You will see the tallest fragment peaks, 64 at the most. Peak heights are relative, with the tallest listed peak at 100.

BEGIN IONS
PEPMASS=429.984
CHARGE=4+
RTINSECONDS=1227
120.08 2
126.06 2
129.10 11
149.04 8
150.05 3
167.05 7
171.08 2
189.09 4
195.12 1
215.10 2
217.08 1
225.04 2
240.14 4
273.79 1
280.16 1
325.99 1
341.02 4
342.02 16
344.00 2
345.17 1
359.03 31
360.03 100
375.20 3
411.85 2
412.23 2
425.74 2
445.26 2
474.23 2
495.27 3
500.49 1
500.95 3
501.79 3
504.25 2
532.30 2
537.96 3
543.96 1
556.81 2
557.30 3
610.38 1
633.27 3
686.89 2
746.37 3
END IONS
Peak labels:
| m/z | ion |
|---|---|
| 189.09 | a2 |
| 557.30 | y9-NH3²⁺ |
| 500.95 | y12³⁺ |
| 746.37 | y6 |
| 633.27 | y5 |
| 501.79 | y8²⁺ |
| 375.20 | y3 |
| 504.25 | y4 |
| 474.23 | b4 |
| 686.89 | y11²⁺ |
| 425.74 | prec-NH3⁴⁺ |
| 556.81 | y9-H2O²⁺ |
| 543.96 | y13³⁺ |
| 345.17 | b3 |
| 217.08 | b2 |
Sequence: SEKEIQKKIEEERA - 90%
Modified residues: none; Monoisotopic mass: 1715.9054 Da; Matched intensity: 14%; Backbone bonds with an ion: 9 of 13; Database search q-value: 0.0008; Source protein: Nexilin (NEXN, Q0ZGT2); Residues: 459-472; Species: Homo sapiens; Measured neutral mass: 1715.907 Da

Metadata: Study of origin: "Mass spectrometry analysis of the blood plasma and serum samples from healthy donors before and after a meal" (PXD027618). The sample is from Homo sapiens. The sample: material: blood serum; clinical group: healthy; extract: endogenous peptides (below 10 kDa ultrafiltrate, C18 desalted). Data were acquired on peptides that had not been treated with a protease. Spectrometer: Q Exactive HF.